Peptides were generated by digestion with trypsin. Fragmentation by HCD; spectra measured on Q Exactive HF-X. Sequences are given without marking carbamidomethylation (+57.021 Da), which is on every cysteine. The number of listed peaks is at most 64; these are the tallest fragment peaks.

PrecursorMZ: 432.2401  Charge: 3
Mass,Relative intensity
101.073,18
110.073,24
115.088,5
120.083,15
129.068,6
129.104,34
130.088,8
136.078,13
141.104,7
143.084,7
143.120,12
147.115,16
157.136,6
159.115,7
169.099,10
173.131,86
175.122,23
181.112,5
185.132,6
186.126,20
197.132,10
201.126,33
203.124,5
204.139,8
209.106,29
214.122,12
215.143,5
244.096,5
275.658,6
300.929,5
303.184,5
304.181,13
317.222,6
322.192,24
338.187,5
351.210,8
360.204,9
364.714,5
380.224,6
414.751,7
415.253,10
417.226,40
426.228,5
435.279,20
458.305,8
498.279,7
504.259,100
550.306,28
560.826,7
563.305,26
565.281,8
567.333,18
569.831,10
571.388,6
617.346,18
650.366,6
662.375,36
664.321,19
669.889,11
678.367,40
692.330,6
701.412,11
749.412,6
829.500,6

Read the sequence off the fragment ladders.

The precursor appears at m/z 432.2401 with charge 3+; its neutral mass is 1293.698 Da.

y-ion ladder, read starting at the C-terminus, from H2O plus a proton (19.018):
y1 175.122: +156.104 = R
y2 303.184: +128.062 = Q
y3 360.204: +57.020 = G
y4 417.226: +57.022 = G
y5 504.259: +87.033 = S
y6 617.346: +113.087 = L/I
Intact peptide (MH+) less the final y ion: 677.36 = an unresolved gap

Beginning at a proton (1.007), read the b ions from the N-terminus:
b2 209.106: +208.099 = a gap, perhaps A + H
b3 322.192: +113.086 = L/I
b4 435.279: +113.087 = L/I
b5 550.306: +115.027 = D
b6 678.367: +128.061 = Q

Together the steps give <208.099>LLDQLSGGQR, with each open stretch written as its mass. Any L could be I.

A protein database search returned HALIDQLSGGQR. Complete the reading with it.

HA weighs 208.096, for the gap of 208.099.
Peptide mass: 1293.679 Da (calculated).

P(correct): 0.99
Fragment assignments: 175.122 [y1], 303.184 [y2], 360.204 [y3], 417.226 [y4], 504.259 [y5], 617.346 [y6], 209.106 [b2], 322.192 [b3], 435.279 [b4], 550.306 [b5], 275.658 [b5++], 678.367 [b6], 304.181 [b3-H2O], 181.112 [a2], 101.073 [imm(Q)], 110.073 [imm(H)]